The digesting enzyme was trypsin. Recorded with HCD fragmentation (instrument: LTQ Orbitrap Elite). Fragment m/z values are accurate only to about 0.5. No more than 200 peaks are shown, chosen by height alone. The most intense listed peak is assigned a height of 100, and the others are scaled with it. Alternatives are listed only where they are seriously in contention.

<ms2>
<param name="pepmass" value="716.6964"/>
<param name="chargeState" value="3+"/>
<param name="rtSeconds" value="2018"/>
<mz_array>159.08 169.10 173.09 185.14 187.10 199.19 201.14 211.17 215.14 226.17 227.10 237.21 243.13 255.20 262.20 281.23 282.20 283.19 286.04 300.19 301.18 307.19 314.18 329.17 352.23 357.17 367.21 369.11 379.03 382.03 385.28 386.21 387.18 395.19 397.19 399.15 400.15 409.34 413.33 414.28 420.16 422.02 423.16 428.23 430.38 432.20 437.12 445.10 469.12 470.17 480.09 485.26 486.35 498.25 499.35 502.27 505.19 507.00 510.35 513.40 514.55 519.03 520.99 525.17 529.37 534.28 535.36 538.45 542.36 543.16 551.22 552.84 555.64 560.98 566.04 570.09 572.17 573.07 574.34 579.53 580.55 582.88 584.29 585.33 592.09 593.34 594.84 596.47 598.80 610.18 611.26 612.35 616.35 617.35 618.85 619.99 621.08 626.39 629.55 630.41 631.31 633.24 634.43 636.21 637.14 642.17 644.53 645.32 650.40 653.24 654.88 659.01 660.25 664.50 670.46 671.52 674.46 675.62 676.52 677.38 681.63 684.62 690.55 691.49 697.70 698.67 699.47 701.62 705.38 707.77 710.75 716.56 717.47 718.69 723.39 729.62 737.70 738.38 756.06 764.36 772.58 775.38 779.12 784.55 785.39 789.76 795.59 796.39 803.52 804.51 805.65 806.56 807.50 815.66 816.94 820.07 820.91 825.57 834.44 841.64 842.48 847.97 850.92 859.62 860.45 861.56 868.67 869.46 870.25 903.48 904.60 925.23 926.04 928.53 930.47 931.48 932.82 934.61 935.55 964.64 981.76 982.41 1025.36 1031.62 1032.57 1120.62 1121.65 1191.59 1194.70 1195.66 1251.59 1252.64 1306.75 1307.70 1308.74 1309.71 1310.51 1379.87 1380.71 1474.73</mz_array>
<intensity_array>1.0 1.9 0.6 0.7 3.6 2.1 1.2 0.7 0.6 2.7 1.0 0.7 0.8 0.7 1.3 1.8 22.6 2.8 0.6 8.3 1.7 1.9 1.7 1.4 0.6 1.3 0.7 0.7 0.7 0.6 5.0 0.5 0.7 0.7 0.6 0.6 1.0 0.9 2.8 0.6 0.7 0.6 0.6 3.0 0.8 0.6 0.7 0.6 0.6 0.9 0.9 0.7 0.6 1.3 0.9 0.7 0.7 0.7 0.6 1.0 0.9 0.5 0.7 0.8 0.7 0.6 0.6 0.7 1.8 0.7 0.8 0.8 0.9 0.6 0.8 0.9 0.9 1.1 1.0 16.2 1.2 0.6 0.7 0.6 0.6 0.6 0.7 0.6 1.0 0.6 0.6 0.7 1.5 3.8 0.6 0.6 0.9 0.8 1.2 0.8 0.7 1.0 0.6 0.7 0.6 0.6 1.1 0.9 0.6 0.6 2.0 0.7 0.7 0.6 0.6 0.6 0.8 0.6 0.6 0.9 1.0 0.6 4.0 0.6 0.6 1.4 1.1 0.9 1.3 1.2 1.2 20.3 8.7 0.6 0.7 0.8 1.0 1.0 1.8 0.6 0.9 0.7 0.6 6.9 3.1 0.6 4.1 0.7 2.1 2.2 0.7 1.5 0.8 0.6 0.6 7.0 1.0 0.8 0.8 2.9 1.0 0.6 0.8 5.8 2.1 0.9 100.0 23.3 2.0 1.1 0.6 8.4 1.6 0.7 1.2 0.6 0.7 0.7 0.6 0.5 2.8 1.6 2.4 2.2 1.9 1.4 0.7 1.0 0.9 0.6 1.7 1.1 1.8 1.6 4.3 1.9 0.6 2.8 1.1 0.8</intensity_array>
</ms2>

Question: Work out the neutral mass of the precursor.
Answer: 2147.067 Da, found by subtracting 1.00728 from the m/z and multiplying the difference by 3.

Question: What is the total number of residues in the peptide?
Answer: 21 residues long.

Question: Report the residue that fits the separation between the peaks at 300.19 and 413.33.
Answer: That is a gap of 113.14, so it matches leucine or isoleucine (L/I) (residue mass 113.08).

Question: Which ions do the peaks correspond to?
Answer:
  1031.62 y_9+
  1308.74 y_12+
  1379.87 y_13+
  690.55 y_13++
  784.55 y_15++
  820.07 y_16++
  868.67 y_17++
  579.53 y_17+++
  925.23 y_18++
  981.76 y_19++
  1025.36 y_20++
  187.10 b_2+
  300.19 b_3+
  413.33 b_4+
  841.64 y_7-H2O+
  282.20 b_3-H2O+
  414.28 b_4+ iso1
  842.48 y_7-H2O+ iso1
  1309.71 y_12+ iso1
  1380.71 y_13+ iso1

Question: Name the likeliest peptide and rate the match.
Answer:
#1 VSIIPAGMAGGYTASRPQEDK 99%

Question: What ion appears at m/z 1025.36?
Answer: What appears at m/z 1025.36 is y_20++, namely the last 20 residues (SIIPAGMAGGYTASRPQEDK), charge 2+.

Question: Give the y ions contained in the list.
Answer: y9, y12, y13, y15, y16, y17, y18, y19 and y20.

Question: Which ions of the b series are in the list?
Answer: b2, b3 and b4.